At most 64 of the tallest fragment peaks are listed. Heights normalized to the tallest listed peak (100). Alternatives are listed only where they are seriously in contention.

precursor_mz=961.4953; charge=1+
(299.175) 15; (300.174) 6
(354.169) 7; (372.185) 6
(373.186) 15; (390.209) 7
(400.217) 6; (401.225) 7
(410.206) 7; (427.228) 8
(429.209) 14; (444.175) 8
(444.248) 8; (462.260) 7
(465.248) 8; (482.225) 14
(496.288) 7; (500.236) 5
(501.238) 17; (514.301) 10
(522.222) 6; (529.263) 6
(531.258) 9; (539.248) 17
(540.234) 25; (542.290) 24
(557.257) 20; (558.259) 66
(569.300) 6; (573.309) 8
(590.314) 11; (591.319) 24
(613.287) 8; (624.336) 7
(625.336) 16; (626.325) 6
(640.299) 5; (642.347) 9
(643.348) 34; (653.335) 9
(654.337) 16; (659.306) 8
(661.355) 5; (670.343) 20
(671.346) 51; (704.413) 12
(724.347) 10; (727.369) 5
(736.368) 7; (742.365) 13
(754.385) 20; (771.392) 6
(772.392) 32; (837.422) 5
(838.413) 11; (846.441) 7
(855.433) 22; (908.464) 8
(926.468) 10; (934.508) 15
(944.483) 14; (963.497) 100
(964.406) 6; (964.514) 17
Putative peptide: EEIQGLTTA, 99%
Theoretical neutral mass: 960.4764 Da
Error: +12.1 ppm
Explained intensity: 20%
Bonds covered: 5 of 8
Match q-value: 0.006
Protein: Alpha-actinin-1 (ACTN1, P12814)
Residues: 542-550
Measured neutral mass: 960.488 Da
Matched peaks:
- 299.175: internal-IQG
- 300.174: internal-IQG iso1
- 372.185: b3
- 400.217: internal-QGLT
- 444.248: y5-H2O
- 462.260: y5
- 482.225: b4-H2O
- 500.236: b4
- 529.263: a5
- 539.248: b5-H2O
- 540.234: b5-NH3
- 557.257: b5
- 590.314: y6
- 642.347: a6
- 670.343: b6
- 771.392: b7

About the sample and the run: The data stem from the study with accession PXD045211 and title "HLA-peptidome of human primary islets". Sample species: Homo sapiens. A protease was not used on the sample before the peptides were measured. Mass spectrometer: timsTOF SCP.